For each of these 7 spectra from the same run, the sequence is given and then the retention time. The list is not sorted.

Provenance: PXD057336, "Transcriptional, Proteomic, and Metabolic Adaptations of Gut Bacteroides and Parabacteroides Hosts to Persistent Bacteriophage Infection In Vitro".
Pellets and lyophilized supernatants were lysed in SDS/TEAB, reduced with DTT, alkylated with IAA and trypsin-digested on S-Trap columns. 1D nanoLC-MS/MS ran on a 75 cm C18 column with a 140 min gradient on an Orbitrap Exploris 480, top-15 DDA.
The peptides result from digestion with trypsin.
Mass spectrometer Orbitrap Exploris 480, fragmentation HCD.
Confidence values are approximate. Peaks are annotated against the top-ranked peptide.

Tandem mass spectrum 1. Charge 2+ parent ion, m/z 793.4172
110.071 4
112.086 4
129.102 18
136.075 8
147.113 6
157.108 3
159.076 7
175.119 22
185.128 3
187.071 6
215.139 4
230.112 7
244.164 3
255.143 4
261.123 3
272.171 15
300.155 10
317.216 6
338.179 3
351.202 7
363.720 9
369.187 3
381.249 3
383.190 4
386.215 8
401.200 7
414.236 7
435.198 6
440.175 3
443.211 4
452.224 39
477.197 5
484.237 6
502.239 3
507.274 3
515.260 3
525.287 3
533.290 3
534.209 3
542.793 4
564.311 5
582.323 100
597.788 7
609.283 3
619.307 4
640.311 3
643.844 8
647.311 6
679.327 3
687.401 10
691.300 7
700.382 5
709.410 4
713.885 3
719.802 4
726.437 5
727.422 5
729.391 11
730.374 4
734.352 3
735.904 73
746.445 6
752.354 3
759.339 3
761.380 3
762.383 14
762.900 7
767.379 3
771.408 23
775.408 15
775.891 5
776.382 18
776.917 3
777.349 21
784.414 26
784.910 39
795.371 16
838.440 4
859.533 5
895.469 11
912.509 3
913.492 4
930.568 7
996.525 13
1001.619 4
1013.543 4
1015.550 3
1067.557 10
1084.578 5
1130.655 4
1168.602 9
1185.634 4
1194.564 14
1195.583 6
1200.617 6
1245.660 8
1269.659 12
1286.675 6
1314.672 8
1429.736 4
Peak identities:
m/z 175.119: y1
m/z 272.171: y2
m/z 386.215: y3
m/z 726.437: y6
m/z 912.509: y8
m/z 1013.543: y9
m/z 507.274: y9^2
m/z 1084.578: y10
m/z 542.793: y10^2
m/z 1185.634: y11
m/z 1286.675: y12
m/z 643.844: y12^2
m/z 700.382: y13^2
m/z 735.904: y14^2
m/z 187.071: b2
m/z 300.155: b3
m/z 401.200: b4
m/z 1200.617: b12
m/z 1314.672: b13
m/z 157.108: y1-18
m/z 255.143: y2-17
m/z 369.187: y3-17
m/z 525.287: y4-17
m/z 709.410: y6-17
m/z 838.440: y7-17
m/z 895.469: y8-17
m/z 996.525: y9-17
m/z 1067.557: y10-17
m/z 1168.602: y11-17
m/z 1269.659: y12-17
m/z 383.190: b4-18
m/z 484.237: b5-18
m/z 159.076: a2
m/z 784.414: p-18^2
m/z 784.910: p-17^2
m/z 230.112: internal ATG
m/z 112.086: R-17 immonium
What it could be:
1) DAITTATGEAIRNPR - 0.99
Elution time: 51.9 minutes

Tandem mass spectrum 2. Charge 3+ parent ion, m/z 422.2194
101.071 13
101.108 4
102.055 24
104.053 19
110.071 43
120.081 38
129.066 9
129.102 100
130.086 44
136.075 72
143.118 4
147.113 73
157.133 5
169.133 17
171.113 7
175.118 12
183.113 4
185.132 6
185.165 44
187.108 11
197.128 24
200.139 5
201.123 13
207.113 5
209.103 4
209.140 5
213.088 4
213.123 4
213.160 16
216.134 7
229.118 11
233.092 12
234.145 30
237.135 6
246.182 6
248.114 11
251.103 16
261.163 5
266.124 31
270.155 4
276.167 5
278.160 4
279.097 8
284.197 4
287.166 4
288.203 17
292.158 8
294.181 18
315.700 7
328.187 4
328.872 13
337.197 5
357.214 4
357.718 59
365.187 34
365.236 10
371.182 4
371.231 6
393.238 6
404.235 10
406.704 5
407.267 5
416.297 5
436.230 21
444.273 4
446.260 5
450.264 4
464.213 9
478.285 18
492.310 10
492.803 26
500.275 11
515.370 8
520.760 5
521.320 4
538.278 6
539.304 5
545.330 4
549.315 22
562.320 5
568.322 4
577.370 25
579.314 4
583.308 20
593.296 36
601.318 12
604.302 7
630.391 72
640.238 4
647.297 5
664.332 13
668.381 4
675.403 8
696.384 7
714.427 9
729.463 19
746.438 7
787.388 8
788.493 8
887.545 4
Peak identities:
m/z 147.113: y1
m/z 234.145: y2
m/z 365.187: y3
m/z 593.296: y5
m/z 664.332: y6
m/z 371.231: b3
m/z 500.275: b4
m/z 601.318: b5
m/z 787.388: b7
m/z 129.102: y1-18
m/z 130.086: y1-17
m/z 216.134: y2-18
m/z 647.297: y6-17
m/z 583.308: b5-18
m/z 292.158: b5-18^2
m/z 101.108: a1
m/z 102.055: E immonium
m/z 104.053: M immonium
What it could be:
1) KIEETADLMSK - 0.99
Likely also present: GAHVALFK (2+), giving b2 129.066, b3 266.124, y2 294.181, y3 407.267, b5 436.230, b6 549.315, y5 577.370, b7 696.384, y6 714.427
Elution time: 44.1 minutes

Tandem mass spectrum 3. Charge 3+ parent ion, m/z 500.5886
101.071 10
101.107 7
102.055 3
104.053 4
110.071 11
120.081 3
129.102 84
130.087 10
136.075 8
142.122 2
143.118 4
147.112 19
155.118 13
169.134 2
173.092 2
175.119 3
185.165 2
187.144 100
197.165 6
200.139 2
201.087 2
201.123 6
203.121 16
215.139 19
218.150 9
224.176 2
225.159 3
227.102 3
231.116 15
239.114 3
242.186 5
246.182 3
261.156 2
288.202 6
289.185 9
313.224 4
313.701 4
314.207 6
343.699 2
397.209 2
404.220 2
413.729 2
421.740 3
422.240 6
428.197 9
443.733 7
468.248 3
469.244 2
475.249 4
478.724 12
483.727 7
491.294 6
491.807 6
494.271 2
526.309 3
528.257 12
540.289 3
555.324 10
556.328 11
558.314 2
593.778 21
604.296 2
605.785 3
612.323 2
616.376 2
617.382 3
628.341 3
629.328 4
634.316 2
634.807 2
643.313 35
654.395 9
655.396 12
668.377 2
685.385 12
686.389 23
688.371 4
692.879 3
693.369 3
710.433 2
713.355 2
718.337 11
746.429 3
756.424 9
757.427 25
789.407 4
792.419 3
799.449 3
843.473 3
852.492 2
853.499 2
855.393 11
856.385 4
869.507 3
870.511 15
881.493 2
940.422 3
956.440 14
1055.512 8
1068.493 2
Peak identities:
m/z 147.112: y1
m/z 218.150: y2
m/z 475.249: y4
m/z 604.296: y5
m/z 718.337: y6
m/z 855.393: y7
m/z 428.197: y7^2
m/z 956.440: y8
m/z 478.724: y8^2
m/z 1055.512: y9
m/z 528.257: y9^2
m/z 593.778: y10^2
m/z 643.313: y11^2
m/z 215.139: b2
m/z 314.207: b3
m/z 129.102: y1-18
m/z 130.087: y1-17
m/z 200.139: y2-18
m/z 201.123: y2-17
m/z 526.309: b5-18
m/z 187.144: a2
m/z 203.121: internal VM-28
m/z 231.116: internal VM
m/z 239.114: internal TH
m/z 101.071: Q immonium
m/z 101.107: K immonium
m/z 102.055: E immonium
m/z 104.053: M immonium
m/z 110.071: H immonium
What it could be:
1) TIVMVTHNEEQAK - 0.99
Likely also present: KLAPLADAAK (2+), giving b2 242.186, y3 289.185, b3 313.224, y7 685.385, y8 756.424, y9 869.507
Elution time: 40.9 minutes

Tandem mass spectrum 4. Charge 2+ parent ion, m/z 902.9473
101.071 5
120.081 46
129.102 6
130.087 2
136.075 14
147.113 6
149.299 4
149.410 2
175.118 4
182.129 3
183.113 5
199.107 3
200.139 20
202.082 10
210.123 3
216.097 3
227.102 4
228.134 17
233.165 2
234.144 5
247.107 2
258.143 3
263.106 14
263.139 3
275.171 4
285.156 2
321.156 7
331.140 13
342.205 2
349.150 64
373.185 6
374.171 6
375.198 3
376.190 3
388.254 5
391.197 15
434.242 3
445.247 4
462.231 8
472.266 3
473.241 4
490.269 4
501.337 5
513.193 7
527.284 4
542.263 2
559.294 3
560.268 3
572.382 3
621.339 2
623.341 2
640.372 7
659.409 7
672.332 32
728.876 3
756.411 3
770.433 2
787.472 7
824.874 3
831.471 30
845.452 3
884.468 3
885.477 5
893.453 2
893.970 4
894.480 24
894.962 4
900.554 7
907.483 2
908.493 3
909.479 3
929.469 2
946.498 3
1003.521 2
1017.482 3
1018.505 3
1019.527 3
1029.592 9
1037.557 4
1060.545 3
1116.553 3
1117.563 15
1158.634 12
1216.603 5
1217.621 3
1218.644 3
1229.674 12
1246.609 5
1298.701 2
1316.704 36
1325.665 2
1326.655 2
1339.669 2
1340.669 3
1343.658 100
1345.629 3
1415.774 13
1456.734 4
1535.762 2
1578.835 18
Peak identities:
m/z 175.118: y1
m/z 375.198: y3
m/z 621.339: y5
m/z 831.471: y7
m/z 946.498: y8
m/z 1003.521: y9
m/z 1060.545: y10
m/z 1117.563: y11
m/z 1246.609: y12
m/z 1343.658: y13
m/z 672.332: y13^2
m/z 1456.734: y14
m/z 728.876: y14^2
m/z 202.082: b2
m/z 349.150: b3
m/z 462.231: b4
m/z 559.294: b5
m/z 929.469: y8-17
m/z 331.140: b3-18
m/z 542.263: b5-17
m/z 321.156: a3
m/z 434.242: a4
m/z 199.107: internal PE-28
m/z 227.102: internal PE
m/z 445.247: internal SFIP
m/z 473.241: internal DPIF
m/z 513.193: internal PEGGGD
m/z 120.081: F immonium
What it could be:
1) NSFIPEGGGDPIFVAER - 0.99
Likely also present: QVYVSAEEIQSALLQK (2+), giving y1 147.113, b2 228.134, y2 275.171, y3 388.254, b3 391.197, b4 490.269, y4 501.337, y6 659.409, y7 787.472, y8 900.554, y9 1029.592, y10 1158.634, y11 1229.674, y12 1316.704, y13 1415.774, y14 1578.835
Elution time: 89.0 minutes

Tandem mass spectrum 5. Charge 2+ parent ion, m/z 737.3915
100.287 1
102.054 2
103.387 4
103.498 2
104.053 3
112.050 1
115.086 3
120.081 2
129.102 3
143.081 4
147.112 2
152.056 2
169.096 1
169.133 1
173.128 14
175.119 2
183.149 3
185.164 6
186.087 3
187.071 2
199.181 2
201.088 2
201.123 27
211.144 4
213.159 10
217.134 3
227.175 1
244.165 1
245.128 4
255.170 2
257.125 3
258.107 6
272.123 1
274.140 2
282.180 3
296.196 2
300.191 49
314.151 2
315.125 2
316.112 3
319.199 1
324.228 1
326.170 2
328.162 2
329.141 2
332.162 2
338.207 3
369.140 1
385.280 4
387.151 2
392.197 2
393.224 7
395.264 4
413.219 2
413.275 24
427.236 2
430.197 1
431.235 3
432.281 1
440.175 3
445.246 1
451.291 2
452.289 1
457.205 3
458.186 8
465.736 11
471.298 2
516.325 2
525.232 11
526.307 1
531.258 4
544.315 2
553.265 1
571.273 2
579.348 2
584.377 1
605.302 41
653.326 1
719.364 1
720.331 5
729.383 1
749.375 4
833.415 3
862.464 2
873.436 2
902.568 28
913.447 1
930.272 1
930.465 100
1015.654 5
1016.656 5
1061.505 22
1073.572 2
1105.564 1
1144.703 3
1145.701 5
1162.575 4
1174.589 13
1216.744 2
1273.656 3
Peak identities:
m/z 175.119: y1
m/z 393.224: y3
m/z 605.302: y5
m/z 720.331: y6
m/z 833.415: y7
m/z 930.465: y8
m/z 465.736: y8^2
m/z 1061.505: y9
m/z 531.258: y9^2
m/z 1174.589: y10
m/z 1273.656: y11
m/z 201.123: b2
m/z 300.191: b3
m/z 413.275: b4
m/z 544.315: b5
m/z 913.447: y8-17
m/z 282.180: b3-18
m/z 395.264: b4-18
m/z 526.307: b5-18
m/z 173.128: a2
m/z 385.280: a4
m/z 183.149: internal PI-28
m/z 185.164: internal IV-28
m/z 187.071: internal DA
m/z 211.144: internal PI
m/z 213.159: internal IV
m/z 326.170: internal PID
m/z 104.053: M immonium
m/z 120.081: F immonium
What it could be:
1) SIVLMPIDPDAFR - 0.99
Likely also present: AANAEIPIIFLTAK (2+), giving b2 143.081, y1 147.112, b3 257.125, y3 319.199, b4 328.162, y4 432.281, b5 457.205, y5 579.348, y8 902.568, y9 1015.654
Elution time: 106.5 minutes

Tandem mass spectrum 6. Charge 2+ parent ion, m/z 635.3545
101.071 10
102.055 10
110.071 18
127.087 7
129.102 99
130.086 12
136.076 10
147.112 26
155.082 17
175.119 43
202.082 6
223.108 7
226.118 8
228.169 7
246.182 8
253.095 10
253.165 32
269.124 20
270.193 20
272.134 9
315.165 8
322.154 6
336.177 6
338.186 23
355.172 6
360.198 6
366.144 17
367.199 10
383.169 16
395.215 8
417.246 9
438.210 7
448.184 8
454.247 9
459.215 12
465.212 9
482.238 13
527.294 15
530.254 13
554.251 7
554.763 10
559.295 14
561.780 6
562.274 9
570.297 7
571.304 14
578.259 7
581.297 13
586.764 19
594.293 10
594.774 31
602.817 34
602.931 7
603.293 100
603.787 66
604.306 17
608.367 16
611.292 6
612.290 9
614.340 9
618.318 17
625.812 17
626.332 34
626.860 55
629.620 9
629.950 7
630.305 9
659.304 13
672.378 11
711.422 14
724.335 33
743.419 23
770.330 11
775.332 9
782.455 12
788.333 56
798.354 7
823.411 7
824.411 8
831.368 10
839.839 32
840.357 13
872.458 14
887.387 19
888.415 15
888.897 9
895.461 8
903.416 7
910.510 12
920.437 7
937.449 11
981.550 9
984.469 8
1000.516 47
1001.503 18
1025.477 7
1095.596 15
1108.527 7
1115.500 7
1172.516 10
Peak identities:
m/z 175.119: y1
m/z 360.198: y3
m/z 559.295: y5
m/z 672.378: y6
m/z 743.419: y7
m/z 872.458: y8
m/z 1000.516: y9
m/z 270.193: b2
m/z 527.294: b4
m/z 711.422: b6
m/z 782.455: b7
m/z 910.510: b8
m/z 981.550: b9
m/z 1095.596: b10
m/z 272.134: y2-17
m/z 570.297: y10-17^2
m/z 253.165: b2-17
m/z 581.297: b5-17
m/z 101.071: Q immonium
m/z 102.055: E immonium
What it could be:
1) LRQEAIAQANR - 0.99
Elution time: 35.1 minutes

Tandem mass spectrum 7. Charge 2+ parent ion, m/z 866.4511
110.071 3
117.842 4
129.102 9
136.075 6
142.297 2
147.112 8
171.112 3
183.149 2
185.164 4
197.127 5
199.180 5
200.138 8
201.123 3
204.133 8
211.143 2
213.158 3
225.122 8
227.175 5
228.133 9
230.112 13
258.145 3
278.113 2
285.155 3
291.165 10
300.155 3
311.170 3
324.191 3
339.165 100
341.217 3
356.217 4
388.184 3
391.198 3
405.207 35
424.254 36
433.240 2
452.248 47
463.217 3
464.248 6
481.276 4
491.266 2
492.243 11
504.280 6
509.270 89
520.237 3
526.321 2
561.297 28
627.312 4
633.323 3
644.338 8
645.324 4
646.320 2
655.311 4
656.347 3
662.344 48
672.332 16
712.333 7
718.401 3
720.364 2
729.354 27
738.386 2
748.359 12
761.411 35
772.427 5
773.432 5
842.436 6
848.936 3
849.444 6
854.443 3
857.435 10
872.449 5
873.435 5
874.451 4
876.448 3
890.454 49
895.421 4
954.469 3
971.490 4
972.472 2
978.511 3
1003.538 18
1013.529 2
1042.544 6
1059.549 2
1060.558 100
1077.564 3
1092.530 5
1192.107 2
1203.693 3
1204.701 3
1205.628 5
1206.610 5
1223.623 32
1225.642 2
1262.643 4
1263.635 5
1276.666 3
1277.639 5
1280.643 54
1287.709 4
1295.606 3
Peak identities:
m/z 147.112: y1
m/z 204.133: y2
m/z 291.165: y3
m/z 405.207: y4
m/z 504.280: y5
m/z 561.297: y6
m/z 662.344: y7
m/z 761.411: y8
m/z 890.454: y9
m/z 1003.538: y10
m/z 1060.558: y11
m/z 1223.623: y12
m/z 1280.643: y13
m/z 225.122: b2
m/z 339.165: b3
m/z 452.248: b4
m/z 509.270: b5
m/z 672.332: b6
m/z 729.354: b7
m/z 842.436: b8
m/z 129.102: y1-18
m/z 388.184: y4-17
m/z 644.338: y7-18
m/z 645.324: y7-17
m/z 872.449: y9-18
m/z 873.435: y9-17
m/z 1042.544: y11-18
m/z 1262.643: y13-18
m/z 492.243: b5-17
m/z 655.311: b6-17
m/z 712.333: b7-17
m/z 197.127: a2
m/z 311.170: a3
m/z 424.254: a4
m/z 481.276: a5
m/z 857.435: p-18^2
m/z 171.112: internal LG
m/z 200.138: internal LN-28
m/z 201.123: internal VT
m/z 228.133: internal LN
m/z 258.145: internal VTG
m/z 278.113: internal GYG
m/z 285.155: internal NLG
m/z 300.155: internal GLE
m/z 341.217: internal LNL
m/z 391.198: internal LGYG
m/z 463.217: internal YGLE
m/z 136.075: Y immonium
What it could be:
1) (-17.03)-QLNLGYGLEVTGVNSGK - 0.99
Elution time: 108.4 minutes